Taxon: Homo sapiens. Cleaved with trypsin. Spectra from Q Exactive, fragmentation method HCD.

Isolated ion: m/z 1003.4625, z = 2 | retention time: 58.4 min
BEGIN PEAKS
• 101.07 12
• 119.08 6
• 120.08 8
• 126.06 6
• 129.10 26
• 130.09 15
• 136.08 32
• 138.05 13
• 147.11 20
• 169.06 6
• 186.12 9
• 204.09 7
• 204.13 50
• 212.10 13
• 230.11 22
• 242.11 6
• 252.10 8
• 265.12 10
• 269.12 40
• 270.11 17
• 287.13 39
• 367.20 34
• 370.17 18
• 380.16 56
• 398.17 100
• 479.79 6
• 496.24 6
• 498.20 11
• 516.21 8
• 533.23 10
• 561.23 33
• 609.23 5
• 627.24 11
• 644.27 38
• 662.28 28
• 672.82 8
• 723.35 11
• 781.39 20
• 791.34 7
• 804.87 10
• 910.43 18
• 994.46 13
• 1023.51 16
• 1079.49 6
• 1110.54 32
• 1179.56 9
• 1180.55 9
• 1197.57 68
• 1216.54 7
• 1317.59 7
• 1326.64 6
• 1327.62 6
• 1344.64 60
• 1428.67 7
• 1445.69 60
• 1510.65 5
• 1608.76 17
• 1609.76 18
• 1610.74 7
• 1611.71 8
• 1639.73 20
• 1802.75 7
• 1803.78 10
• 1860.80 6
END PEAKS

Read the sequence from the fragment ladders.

The 2+ precursor at m/z 1003.4625 corresponds to a neutral mass of 2004.910 Da.

Stepping through the y ions from the C-terminus, beginning from water plus a proton (19.018):
y1 147.11: +128.09 = K
y2 204.13: +57.02 = G
y3 367.20: +163.07 = Y
y4 496.24: +129.04 = E
y6 781.39: +285.15 = a gap consistent with E + R, or V + W
y7 910.43: +129.04 = E
y8 1023.51: +113.08 = L/I
y9 1110.54: +87.03 = S
y10 1197.57: +87.03 = S
y11 1344.64: +147.07 = F
y12 1445.69: +101.05 = T
y13 1608.76: +163.07 = Y
Remaining mass between the last y ion and MH+: 397.16 = an unassigned stretch

Start at 1.007 (a proton) and follow the b series from the N-terminus:
b? 169.06: +168.05 = an unassigned stretch
b? 270.11: +101.05 = T
b? 398.17: +128.06 = Q
b? 561.23: +163.06 = Y
b? 662.28: +101.05 = T
b? 1639.73: +977.45 = an unassigned stretch
Delta mass, final b ion to full peptide (MH+ minus water): 348.18 = an unassigned stretch

Sequence with mass gaps: {168.05}TQYTFSSLE{285.15}EYGK. Mass does not tell L from I, so L stands for either.

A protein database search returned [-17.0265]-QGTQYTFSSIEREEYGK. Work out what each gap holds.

168.05 = [-17.0265]-QG (calculated 168.053)
285.15 = RE (calculated 285.144)
The peptide's calculated mass is 2004.907 Da.

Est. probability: 99%
Peak assignments:
147.11 y1
204.13 y2
367.20 y3
496.24 y4
781.39 y6
910.43 y7
1023.51 y8
1110.54 y9
1197.57 y10
1344.64 y11
672.82 y11^2
1445.69 y12
723.35 y12^2
1608.76 y13
804.87 y13^2
169.06 b2
270.11 b3
398.17 b4
561.23 b5
662.28 b6
1639.73 b14
129.10 y1-18
130.09 y1-17
186.12 y2-18
1179.56 y10-18
1180.55 y10-17
1326.64 y11-18
1327.62 y11-17
1428.67 y12-17
252.10 b3-18
380.16 b4-18
644.27 b6-18
791.34 b7-18
242.11 a3
370.17 a4
533.23 a5
994.46 p-18^2
212.10 internal TQ-18
230.11 internal TQ
265.12 internal YT
269.12 internal GTQ-18
287.13 internal GTQ
101.07 imm(Q)
120.08 imm(F)
136.08 imm(Y)
1609.76 y13 iso1